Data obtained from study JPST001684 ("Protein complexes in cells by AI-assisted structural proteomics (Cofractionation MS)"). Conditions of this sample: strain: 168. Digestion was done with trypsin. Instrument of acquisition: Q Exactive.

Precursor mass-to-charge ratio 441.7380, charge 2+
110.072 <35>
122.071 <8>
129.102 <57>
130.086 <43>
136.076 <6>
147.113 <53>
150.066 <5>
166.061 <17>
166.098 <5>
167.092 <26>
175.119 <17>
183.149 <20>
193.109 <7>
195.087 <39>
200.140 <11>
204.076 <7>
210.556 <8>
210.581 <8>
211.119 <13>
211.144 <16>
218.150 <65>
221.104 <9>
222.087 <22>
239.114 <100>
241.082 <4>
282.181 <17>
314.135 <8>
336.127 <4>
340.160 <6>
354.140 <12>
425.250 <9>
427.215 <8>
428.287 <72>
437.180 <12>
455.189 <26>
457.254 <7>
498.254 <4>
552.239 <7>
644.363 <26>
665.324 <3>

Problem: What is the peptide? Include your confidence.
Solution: THTDPIAK
Certainty: confident
Also possible: -

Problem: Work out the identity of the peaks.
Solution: 147.113 y(1); 218.150 y(2); 428.287 y(4); 644.363 y(6); 239.114 b(2); 340.160 b(3); 455.189 b(4); 552.239 b(5); 665.324 b(6); 129.102 y(1)-H2O; 130.086 y(1)-NH3; 200.140 y(2)-H2O; 221.104 b(2)-H2O; 437.180 b(4)-H2O; 211.119 a(2); 183.149 int(PI-CO); 211.144 int(PI); 282.181 int(PIA); 314.135 int(TDP); 354.140 int(HTD); 110.072 H immonium

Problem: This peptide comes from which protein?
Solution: tRNA threonylcarbamoyladenosine dehydratase (tcdA, O32037), residues 164 to 171.